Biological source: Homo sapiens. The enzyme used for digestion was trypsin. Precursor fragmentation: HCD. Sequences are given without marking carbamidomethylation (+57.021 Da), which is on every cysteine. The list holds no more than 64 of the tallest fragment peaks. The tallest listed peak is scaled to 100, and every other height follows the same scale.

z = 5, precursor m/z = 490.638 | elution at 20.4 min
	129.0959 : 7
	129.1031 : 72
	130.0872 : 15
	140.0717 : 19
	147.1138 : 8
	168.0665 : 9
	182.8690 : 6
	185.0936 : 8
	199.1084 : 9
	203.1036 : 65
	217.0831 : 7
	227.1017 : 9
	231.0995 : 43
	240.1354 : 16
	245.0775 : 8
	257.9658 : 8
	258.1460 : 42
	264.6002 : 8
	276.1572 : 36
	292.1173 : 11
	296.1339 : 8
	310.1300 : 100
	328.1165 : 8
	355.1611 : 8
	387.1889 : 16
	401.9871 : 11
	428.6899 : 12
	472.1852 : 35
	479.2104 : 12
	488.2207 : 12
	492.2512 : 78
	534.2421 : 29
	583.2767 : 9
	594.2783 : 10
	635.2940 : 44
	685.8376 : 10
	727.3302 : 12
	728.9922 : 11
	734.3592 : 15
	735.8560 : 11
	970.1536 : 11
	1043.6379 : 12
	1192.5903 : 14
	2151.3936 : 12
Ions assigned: [(147.11, "y1 +K"), (276.16, "y2 +E"), (203.10, "y3++ +E"), (534.24, "y4 +E"), (635.29, "y5 +T"), (734.36, "y6 +V"), (492.25, "y12+++"), (231.10, "b2 +TE"), (488.22, "b8++"), (129.10, "y1-H2O"), (130.09, "y1-NH3"), (258.15, "y2-H2O"), (387.19, "y3-H2O"), (328.12, "b3-H2O"), (479.21, "b8-H2O++"), (217.08, "int. ED-CO"), (245.08, "int. ED")]
Best hit: TEDEKEKDPEEKKEVTEEEK
Confidence: 90%
Calculated mass: 2448.1391 Da | Intensity explained: 56% | Protein match: Histone deacetylase 1 (HDAC1, Q13547) | Position in protein: 445-464 | Organism: Homo sapiens